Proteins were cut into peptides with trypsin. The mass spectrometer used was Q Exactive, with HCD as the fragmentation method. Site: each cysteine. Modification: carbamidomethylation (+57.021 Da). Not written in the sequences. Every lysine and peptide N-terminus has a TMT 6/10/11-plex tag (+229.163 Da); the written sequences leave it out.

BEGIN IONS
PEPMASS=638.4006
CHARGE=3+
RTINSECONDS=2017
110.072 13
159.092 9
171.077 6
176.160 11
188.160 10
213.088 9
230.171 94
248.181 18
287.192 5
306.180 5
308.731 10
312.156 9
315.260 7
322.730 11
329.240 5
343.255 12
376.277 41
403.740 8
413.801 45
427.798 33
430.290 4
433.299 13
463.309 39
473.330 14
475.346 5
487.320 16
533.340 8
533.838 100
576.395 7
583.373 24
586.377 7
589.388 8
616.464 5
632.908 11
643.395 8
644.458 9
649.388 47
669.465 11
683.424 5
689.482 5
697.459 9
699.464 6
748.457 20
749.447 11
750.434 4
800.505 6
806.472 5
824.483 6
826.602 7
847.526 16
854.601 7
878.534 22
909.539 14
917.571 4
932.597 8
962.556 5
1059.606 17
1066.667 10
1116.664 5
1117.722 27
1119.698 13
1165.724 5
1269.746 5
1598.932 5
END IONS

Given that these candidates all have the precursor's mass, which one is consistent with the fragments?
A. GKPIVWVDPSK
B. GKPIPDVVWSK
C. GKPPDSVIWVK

(B)

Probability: 0.99
Marked peaks:
y1	376.277
y2	463.309
y3	649.388
y4	748.457
y5	847.526
y6	962.556
y7	1059.606
y9	1269.746
b1	287.192
b2	644.458
b2(2+)	322.730
b4(2+)	427.798
b6	1066.667
b6(2+)	533.838
b7(2+)	583.373
b8(2+)	632.908
int PD	213.088
int PDV	312.156
Imm-W	159.092
cleaved tag	230.171
Likely also present: LSGVLTVK [z=2] - b2 430.290, y2 475.346, y3 576.395, b4 586.377, y4 689.482, b5 699.464, b6 800.505, y7 932.597